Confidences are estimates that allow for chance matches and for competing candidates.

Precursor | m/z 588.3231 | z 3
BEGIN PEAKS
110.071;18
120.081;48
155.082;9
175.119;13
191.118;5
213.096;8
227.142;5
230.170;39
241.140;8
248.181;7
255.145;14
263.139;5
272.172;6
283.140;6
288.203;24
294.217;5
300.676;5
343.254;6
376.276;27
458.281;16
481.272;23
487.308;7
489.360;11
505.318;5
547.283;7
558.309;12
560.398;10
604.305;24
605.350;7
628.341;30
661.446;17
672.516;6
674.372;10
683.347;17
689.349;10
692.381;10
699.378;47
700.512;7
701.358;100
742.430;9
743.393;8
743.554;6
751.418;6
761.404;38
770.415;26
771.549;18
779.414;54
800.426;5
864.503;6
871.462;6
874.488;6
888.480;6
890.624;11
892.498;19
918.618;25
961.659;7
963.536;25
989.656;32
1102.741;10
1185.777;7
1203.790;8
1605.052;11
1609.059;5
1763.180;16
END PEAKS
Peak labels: y1 +R (175.119); y2 +P (272.172); y5 +TSS (547.283); y6 +G (604.305); y7 +P (701.358); y8 +V (800.426); y9 +A (871.462); b1 +(tmt)-I (343.254); b2 +D (458.281); b3 +F (605.350); b4 +S (692.381); b5 +S (779.414); b6 +I (892.498); b7 +A (963.536); y2-NH3 (255.145); y7-H2O (683.347); b4-H2O (674.372); b5-H2O (761.404); b6-H2O (874.488); a5 (751.418); a6 (864.503); internal PG (155.082); immonium F (120.081); tag ion (230.170)
Match: (tmt)-IDFSSIAVPGTSSPR [0.99]
PTMs: a TMT 6/10/11-plex tag on the N-terminus; Calculated mass: 1761.9464 Da; Precursor mass error: +0.6 ppm; Share of listed intensity explained: 49%; Protein match: Protein DDI1 homolog 2 (DDI2, Q5TDH0); Protein positions: 94-108; Protein's organism: Homo sapiens; Order taken from the database: T11-S13

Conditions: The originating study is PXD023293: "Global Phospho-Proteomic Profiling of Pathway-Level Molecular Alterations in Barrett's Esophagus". Species of origin: Homo sapiens. Sample conditions: material: esophageal biopsy; multiplexed: Barrett's esophagus, paired adjacent normal and non-Barrett's control biopsies. Enzyme used for proteolysis: trypsin. Instrument | Q Exactive HF-X. Fragment peaks have been charge-reduced to 1+ wherever their charge could be determined.